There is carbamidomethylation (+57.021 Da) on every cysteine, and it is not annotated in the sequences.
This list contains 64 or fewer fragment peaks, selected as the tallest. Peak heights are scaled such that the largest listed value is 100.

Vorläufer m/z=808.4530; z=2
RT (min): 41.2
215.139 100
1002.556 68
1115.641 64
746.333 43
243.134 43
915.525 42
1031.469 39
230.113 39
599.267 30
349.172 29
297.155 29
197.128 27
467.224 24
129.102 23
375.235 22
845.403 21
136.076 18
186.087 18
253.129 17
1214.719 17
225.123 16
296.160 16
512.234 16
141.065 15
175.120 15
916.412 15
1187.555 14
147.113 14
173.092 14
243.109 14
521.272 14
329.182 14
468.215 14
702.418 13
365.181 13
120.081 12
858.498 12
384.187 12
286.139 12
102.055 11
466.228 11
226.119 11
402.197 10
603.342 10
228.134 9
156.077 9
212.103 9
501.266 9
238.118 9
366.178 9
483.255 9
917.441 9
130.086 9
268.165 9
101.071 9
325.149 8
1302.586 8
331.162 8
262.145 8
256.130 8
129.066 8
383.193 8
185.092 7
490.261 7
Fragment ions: 175.120 -> y1 | 375.235 -> y3 | 490.261 -> y4 | 603.342 -> y5 | 702.418 -> y6 | 858.498 -> y8 | 915.525 -> y9 | 1002.556 -> y10 | 1115.641 -> y11 | 1214.719 -> y12 | 173.092 -> b2 | 402.197 -> b4 | 501.266 -> b5 | 256.130 -> b3-H2O | 384.187 -> b4-H2O | 483.255 -> b5-H2O | 329.182 -> internal-TQV | 331.162 -> internal-TTQ | 101.071 -> imm(Q)
Best candidate: ATTQVLSGGVVLDLSR [99%]
PTMs: none; Precursor neutral mass: 1614.891 Da
Further peaks fit a co-eluting peptide: ELANGVDAVFSYSDK (2+), giving 147.113 -> y1 | 243.134 -> b2 | 349.172 -> y3 | 512.234 -> y4 | 599.267 -> y5 | 746.333 -> y6 | 845.403 -> y7 | 1031.469 -> y9 | 1187.555 -> y11

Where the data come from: The biological material was derived from Salmo salar. Recorded for this sample: material: blood serum. The peptides result from digestion with trypsin. MS instrument: Q Exactive | fragmentation: HCD.